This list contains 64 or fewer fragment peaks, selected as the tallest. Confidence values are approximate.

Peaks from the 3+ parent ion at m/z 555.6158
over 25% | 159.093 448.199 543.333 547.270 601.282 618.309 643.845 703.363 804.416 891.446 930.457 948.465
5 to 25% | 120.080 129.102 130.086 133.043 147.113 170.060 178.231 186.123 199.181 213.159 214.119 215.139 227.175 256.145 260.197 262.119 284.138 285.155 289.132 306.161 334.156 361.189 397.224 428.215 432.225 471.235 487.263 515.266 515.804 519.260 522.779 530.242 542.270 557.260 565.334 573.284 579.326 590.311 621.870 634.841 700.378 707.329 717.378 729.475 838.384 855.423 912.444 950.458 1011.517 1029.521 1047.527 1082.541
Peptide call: WFNVAVGSTC[Carbamidomethyl]PWLK (confidence 99%)
Calculated monoisotopic mass: 1663.8181 Da
Bond coverage: 11 of 13
Order not fixed by the main ion series: W1-F2, P11-W12
What each peak is:
147.113 → y1 +K
260.197 → y2 +L
543.333 → y4 +PW
703.363 → y5 +C[Carbamidomethyl]
804.416 → y6 +T
891.446 → y7 +S
948.465 → y8 +G
1047.527 → y9 +V
334.156 → b2 +WF
448.199 → b3 +N
547.270 → b4 +V
618.309 → b5 +A
717.378 → b6 +V
129.102 → y1-H2O
130.086 → y1-NH3
930.457 → y8-H2O
1029.521 → y9-H2O
515.266 → y9-H2O²⁺
530.242 → b4-NH3
601.282 → b5-NH3
306.161 → a2
590.311 → a5
186.123 → int NV-CO
214.119 → int NV
256.145 → int PW-CO
262.119 → int FN
284.138 → int PW
285.155 → int NVA
361.189 → int FNV
397.224 → int PWL
432.225 → int FNVA
557.260 → int C[Carbamidomethyl]PWL
120.080 → F immonium
133.043 → C(cam) immonium
159.093 → W immonium

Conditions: Enzymatic digestion was performed using trypsin. MS instrument: Orbitrap Fusion Lumos | fragmentation: HCD.